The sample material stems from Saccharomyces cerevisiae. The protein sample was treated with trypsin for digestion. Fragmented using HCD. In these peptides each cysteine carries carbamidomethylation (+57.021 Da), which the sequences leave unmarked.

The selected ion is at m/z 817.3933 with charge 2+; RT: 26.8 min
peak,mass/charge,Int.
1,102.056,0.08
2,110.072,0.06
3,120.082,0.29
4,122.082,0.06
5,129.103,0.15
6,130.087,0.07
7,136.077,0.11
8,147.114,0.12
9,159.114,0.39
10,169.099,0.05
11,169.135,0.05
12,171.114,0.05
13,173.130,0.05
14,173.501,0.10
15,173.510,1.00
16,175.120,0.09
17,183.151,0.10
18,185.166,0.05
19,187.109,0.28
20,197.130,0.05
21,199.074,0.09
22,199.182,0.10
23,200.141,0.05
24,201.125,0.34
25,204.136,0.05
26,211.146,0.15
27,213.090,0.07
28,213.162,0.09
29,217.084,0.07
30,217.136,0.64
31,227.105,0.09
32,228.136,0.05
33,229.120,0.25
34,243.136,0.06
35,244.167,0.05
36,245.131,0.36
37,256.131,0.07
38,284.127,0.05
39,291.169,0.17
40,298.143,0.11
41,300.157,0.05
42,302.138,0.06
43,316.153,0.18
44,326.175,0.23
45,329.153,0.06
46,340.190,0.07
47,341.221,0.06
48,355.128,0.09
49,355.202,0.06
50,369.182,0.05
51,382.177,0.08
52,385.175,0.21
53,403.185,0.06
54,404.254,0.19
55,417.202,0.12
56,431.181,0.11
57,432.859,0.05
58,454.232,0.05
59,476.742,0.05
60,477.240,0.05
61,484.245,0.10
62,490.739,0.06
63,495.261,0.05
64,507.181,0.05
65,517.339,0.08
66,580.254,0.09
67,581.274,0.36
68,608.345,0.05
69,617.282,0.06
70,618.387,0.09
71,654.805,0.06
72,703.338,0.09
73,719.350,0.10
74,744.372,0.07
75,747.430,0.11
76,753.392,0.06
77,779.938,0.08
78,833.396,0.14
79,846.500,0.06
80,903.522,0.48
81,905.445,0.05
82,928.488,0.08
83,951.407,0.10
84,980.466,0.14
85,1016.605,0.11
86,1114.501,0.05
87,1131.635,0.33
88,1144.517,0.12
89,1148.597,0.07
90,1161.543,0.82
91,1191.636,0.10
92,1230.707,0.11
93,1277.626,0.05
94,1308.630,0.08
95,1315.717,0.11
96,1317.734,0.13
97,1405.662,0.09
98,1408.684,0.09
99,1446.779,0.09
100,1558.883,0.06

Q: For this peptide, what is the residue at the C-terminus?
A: Y = tyrosine.

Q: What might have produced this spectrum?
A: {"DLPFPLENQHNFY": "99%"}

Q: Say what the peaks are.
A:
102.056,imm E
110.072,imm H
120.082,imm F
136.077,imm Y
201.125,a2
229.120,b2
326.175,b3
329.153,y2
340.190,internal-PLE
454.232,internal-PLEN
580.254,y4
581.274,y9²⁺
654.805,y10²⁺
703.338,y11²⁺
719.350,internal-PLENQH
951.407,y7
1144.517,y9-NH3
1161.543,y9
1308.630,y10
1405.662,y11

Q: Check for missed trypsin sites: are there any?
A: It has none.

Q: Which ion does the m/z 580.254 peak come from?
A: The peak at m/z 580.254 belongs to y4, i.e. the last 4 residues (HNFY), charge 1+.

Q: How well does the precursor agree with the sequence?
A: The expected m/z is 817.3859, making the error +9.0 ppm.

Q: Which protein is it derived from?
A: D-2-hydroxyglutarate--pyruvate transhydrogenase DLD3 (DLD3, P39976), residues 295 to 307.